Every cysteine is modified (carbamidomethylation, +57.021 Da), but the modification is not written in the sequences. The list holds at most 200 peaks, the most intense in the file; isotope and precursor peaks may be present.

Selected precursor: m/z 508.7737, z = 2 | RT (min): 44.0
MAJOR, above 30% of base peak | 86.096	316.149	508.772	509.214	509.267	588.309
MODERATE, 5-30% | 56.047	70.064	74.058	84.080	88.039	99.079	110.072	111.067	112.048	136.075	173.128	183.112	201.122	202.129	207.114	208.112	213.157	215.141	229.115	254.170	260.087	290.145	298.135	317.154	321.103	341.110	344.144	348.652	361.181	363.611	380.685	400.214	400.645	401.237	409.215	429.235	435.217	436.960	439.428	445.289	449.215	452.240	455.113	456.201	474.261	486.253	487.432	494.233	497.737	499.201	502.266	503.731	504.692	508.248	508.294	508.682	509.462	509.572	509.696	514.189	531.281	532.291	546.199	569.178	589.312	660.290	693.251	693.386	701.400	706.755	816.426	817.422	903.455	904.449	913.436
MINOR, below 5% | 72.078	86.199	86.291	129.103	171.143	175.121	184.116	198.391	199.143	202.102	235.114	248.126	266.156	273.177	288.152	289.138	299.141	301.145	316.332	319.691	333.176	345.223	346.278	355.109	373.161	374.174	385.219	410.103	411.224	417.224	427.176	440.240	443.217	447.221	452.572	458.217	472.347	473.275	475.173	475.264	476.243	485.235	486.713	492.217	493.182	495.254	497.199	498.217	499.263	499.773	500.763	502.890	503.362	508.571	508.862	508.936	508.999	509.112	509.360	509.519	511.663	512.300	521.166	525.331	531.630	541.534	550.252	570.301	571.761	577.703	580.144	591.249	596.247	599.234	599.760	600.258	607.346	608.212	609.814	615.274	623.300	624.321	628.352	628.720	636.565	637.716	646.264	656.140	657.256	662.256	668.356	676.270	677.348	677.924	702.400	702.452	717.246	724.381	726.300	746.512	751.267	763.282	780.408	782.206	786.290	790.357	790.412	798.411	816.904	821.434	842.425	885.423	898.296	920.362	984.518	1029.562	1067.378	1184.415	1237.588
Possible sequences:
1. LSDLGGLADR (confidence 0.99)
PTMs: none
Molecular formula: C42H73N13O16
Calculated mass: 1015.5298 Da
Mass error: +3.0 ppm
Source protein: Formate hydrogenlyase subunit 3/multisubunit Na+/H+ antiporter, MnhD subunit (hyfB, I3R3H3)
Taxon: Haloferax mediterranei
Precursor neutral mass: 1015.533 Da
Residues the ladder does not order: none
Assignments: 86.096 (Imm-L/I); 88.039 (Imm-D); 173.128 (a2); 175.121 (y1); 183.112 (b2-H2O); 201.122 (b2); 288.152 (a3); 290.145 (y2); 298.135 (b3-H2O); 299.141 (b3-H2O 13C); 316.149 (b3); 317.154 (b3 13C); 361.181 (y3); 401.237 (a4); 411.224 (b4-H2O); 429.235 (b4); 443.217 (y9-H2O++); 474.261 (y4); 475.264 (y4 13C); 486.253 (b5); 499.773 (prec-H2O++); 508.772 (prec++); 531.281 (y5); 570.301 (y6-H2O); 588.309 (y6); 589.312 (y6 13C); 701.400 (y7); 702.400 (y7 13C); 798.411 (y8-H2O); 816.426 (y8); 842.425 (b9); 885.423 (y9-H2O); 903.455 (y9)

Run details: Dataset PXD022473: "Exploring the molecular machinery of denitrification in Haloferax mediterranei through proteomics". Sample source (organism): Haloferax mediterranei ATCC 33500. Experimental condition: strain: R-4 (ATCC 33500); material: membrane fraction (detergent micelles); genotype: wild type; treatment: anaerobic with 50 mM nitrate (denitrifying); time: 6 days anaerobic incubation; medium: 20% salt water with 0.5% yeast extract; extract: Triton X-100 solubilised membrane proteins; method: reversed-phase peptide LC, positive ESI QTOF, Auto MS/MS. Enzymatic digestion was performed using trypsin. Peptide fragmentation: CID.